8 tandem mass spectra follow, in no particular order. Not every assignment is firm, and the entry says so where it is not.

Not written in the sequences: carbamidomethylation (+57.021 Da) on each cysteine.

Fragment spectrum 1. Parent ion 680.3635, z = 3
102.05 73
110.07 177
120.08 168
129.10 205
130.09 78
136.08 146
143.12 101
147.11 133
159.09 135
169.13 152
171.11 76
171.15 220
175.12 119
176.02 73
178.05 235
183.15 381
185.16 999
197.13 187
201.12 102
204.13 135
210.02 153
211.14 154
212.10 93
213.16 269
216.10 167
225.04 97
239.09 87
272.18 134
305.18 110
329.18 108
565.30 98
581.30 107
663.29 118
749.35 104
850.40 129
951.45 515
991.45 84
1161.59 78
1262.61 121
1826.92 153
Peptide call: IVGTAVVHGTIQTVNEDTGK
Posterior probability: 0.90
Monoisotopic mass: 2038.0695 Da
Cleavages seen: 6 of 19
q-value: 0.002
Protein: Nuclear pore membrane glycoprotein 210-like (NUP210L, Q5VU65)
Protein positions: 1136-1155
Observed mass: 2038.069 Da
Fragment ions: 147.11 (y1) | 204.13 (y2) | 305.18 (y3) | 663.29 (y6) | 1262.61 (y12) | 1826.92 (y18) | 213.16 (b2) | 129.10 (y1-H2O) | 130.09 (y1-NH3) | 185.16 (a2) | 329.18 (internal-QTV) | 102.05 (E immonium) | 110.07 (H immonium)

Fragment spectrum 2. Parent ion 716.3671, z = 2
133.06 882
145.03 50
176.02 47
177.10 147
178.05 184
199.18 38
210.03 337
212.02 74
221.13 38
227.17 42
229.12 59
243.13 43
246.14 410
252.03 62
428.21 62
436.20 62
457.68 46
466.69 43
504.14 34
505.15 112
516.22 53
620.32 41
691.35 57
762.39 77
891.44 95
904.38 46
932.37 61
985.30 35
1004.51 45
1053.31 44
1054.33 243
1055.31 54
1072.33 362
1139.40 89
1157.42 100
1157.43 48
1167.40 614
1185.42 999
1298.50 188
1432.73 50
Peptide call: DLQAEALCKLDR
Posterior probability: 0.25
Not ruled out: something else, probability 0.75
Observed mass: 1430.720 Da
Fragment ions: 691.35 (y5) | 1004.51 (y8) | 229.12 (b2) | 428.21 (b4) | 620.32 (b11-H2O^2+)

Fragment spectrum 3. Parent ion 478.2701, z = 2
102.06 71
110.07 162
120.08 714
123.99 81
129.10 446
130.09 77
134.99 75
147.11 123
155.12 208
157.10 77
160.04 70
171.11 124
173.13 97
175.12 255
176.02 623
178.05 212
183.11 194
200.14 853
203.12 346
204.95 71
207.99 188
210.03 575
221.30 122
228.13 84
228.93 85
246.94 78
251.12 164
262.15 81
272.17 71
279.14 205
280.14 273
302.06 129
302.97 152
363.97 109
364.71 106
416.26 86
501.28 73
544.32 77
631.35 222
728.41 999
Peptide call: NLPSQLQR
Posterior probability: 0.90
Monoisotopic mass: 954.5247 Da
Cleavages seen: 5 of 7
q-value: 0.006
Observed mass: 954.526 Da
Fragment ions: 175.12 (y1) | 416.26 (y3) | 544.32 (y4) | 631.35 (y5) | 728.41 (y6) | 364.71 (y6^2+) | 228.13 (b2) | 200.14 (a2)

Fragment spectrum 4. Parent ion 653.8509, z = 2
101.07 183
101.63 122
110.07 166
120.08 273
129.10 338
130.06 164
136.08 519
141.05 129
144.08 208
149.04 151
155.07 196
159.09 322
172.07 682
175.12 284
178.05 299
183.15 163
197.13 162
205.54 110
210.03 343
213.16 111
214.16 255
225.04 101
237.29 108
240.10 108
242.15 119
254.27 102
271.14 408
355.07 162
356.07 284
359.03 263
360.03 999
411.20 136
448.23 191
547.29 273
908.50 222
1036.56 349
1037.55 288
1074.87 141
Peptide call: NGVQTFIVSWR
Posterior probability: 0.80
Not ruled out: something else, probability 0.20
Observed mass: 1305.687 Da
Fragment ions: 175.12 (y1) | 448.23 (y3) | 547.29 (y4) | 908.50 (y7) | 1036.56 (y8) | 172.07 (b2) | 271.14 (b3) | 144.08 (a2) | 101.07 (Q immonium) | 120.08 (F immonium) | 159.09 (W immonium)

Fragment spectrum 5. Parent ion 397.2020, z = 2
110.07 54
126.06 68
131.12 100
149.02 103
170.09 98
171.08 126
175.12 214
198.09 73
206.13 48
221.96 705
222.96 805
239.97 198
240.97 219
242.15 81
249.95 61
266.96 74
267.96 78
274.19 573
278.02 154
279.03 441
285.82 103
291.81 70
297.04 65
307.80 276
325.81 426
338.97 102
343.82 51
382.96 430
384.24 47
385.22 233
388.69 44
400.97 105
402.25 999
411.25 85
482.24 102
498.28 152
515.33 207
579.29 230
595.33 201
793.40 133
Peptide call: [Gln->pyro-Glu]-QSPSHVR
Posterior probability: 0.90
Monoisotopic mass: 792.3879 Da
Cleavages seen: 5 of 6
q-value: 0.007
Protein: Hornerin (HRNR, Q86YZ3)
Protein positions: 305-311
Observed mass: 792.389 Da
Fragment ions: 175.12 (y1) | 274.19 (y2) | 411.25 (y3) | 498.28 (y4) | 595.33 (y5) | 171.08 (a2) | 388.69 (p-NH3^2+) | 793.40 (p) | 110.07 (H immonium)

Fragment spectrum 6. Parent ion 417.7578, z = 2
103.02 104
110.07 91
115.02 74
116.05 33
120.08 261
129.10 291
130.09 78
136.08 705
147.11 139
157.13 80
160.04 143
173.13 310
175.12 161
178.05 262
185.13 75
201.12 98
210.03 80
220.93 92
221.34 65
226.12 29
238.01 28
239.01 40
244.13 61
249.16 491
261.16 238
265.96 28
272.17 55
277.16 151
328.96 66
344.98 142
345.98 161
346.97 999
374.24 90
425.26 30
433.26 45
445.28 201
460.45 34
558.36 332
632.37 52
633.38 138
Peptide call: LYLALNK
Posterior probability: 0.90
Monoisotopic mass: 833.5011 Da
Cleavages seen: 5 of 6
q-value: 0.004
Observed mass: 833.501 Da
Fragment ions: 147.11 (y1) | 261.16 (y2) | 374.24 (y3) | 445.28 (y4) | 558.36 (y5) | 277.16 (b2) | 129.10 (y1-H2O) | 130.09 (y1-NH3) | 244.13 (y2-NH3) | 249.16 (a2) | 136.08 (Y immonium)

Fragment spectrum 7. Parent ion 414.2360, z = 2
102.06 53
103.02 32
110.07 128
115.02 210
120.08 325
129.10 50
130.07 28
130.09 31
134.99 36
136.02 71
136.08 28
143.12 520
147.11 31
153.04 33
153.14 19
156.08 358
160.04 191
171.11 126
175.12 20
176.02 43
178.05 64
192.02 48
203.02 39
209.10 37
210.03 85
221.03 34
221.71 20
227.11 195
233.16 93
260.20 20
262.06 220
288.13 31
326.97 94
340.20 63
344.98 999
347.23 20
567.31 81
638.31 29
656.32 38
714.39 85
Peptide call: LFGYSLK
Posterior probability: 0.90
Monoisotopic mass: 826.4589 Da
Cleavages seen: 5 of 6
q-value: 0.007
Observed mass: 826.457 Da
Fragment ions: 147.11 (y1) | 260.20 (y2) | 347.23 (y3) | 567.31 (y5) | 714.39 (y6) | 129.10 (y1-H2O) | 130.09 (y1-NH3) | 233.16 (a2) | 120.08 (F immonium) | 136.08 (Y immonium)

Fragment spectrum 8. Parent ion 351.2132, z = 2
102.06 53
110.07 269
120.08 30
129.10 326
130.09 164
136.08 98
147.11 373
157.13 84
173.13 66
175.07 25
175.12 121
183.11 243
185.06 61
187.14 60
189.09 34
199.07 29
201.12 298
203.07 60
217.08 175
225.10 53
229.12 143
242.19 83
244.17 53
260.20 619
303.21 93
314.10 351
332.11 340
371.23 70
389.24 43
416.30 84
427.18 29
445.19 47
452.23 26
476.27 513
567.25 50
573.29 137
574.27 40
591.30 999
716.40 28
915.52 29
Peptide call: no reliable match
Observed mass: 700.412 Da

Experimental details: Proteins were digested with trypsin. Tandem mass spectra were obtained on Orbitrap Fusion. Where isotope peaks gave a fragment's charge, it was converted to its singly charged m/z.